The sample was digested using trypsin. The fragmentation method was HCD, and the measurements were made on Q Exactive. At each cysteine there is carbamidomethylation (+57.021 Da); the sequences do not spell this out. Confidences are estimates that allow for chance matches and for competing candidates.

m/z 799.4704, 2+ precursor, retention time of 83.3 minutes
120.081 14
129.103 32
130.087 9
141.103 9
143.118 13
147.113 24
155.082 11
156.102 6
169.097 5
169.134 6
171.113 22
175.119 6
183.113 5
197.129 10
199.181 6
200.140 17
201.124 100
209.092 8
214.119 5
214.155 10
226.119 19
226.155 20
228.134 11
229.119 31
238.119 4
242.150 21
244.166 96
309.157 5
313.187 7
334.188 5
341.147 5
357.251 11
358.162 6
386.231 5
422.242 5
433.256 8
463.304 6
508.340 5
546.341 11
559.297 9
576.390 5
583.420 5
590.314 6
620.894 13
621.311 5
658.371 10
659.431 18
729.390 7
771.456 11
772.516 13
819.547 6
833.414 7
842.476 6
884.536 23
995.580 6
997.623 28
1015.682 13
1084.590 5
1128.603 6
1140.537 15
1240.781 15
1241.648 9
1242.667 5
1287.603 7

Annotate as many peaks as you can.
147.113 y1 | 244.166 y2 | 357.251 y3 | 583.420 y5 | 819.547 y7 | 508.340 y9^2 | 1240.781 y12 | 620.894 y12^2 | 229.119 b2 | 358.162 b3 | 1128.603 b11 | 129.103 y1-H2O | 130.087 y1-NH3 | 226.155 y2-H2O | 201.124 a2 | 226.119 internal PGA | 334.188 internal PVH | 422.242 internal PGAPV | 433.256 internal PVHV | 463.304 internal HVLI | 546.341 internal PVHVL | 559.297 internal PGAPVH

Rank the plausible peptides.
DIEPGAPVHVLIIPK - very high
Probable co-eluting peptide: VAAAFGSYGWSGEAVK, charge 2, m/z 800.39; its peaks: 171.113 b2 | 242.150 b3 | 313.187 b4 | 590.314 y6 | 833.414 y8 | 1140.537 y11 | 1287.603 y12